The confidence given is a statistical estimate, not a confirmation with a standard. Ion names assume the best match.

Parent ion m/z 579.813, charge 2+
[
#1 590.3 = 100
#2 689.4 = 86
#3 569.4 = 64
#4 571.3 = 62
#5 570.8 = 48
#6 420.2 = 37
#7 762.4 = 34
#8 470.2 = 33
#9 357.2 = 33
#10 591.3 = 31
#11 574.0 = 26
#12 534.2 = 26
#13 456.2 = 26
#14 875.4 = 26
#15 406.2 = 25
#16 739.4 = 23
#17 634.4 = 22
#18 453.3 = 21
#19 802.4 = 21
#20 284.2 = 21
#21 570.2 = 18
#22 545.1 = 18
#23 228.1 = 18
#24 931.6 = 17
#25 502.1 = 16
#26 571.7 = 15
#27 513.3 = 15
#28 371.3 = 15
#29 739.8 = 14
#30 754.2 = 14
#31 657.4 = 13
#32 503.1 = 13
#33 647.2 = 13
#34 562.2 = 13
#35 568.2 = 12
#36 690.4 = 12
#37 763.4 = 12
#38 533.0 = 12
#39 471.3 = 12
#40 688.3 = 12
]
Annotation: y_3 (420.2), y_5 (590.3), y_6 (689.4), y_7 (802.4), y_8 (931.6), b_2 (228.1), b_3 (357.2), b_4 (470.2), b_5 (569.4), b_7 (739.4), b_4-NH3 (453.3), prec-H2O²⁺ (570.8), b_4+i (471.3), b_5+i (570.2), y_5+i (591.3), y_6+i (690.4)
Peptide candidates:
1. LNELVGINMR | firm
Modifications: none
Chemical formula: C49H87N15O15S
Monoisotopic mass: 1157.6227 Da
Intensity explained: 55%
Bonds covered: 5 of 9
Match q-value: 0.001
Organism: Prymnesium parvum
Precursor neutral mass: 1157.611 Da
Order not shown by the fragments: L1-N2, G6-I7, N8-R10

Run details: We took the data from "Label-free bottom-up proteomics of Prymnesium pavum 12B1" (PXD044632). Source species: Prymnesium parvum. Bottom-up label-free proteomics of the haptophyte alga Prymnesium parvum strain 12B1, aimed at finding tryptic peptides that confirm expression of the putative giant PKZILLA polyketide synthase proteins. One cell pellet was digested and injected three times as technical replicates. Conditions of this sample: strain: 12B1; material: lyophilized cell pellet; extract: tryptic peptides (urea/SDS lysate). Enzyme used for proteolysis: trypsin. Setup: Orbitrap Fusion, CID. The fragment scans are low resolution (about ±0.5 m/z).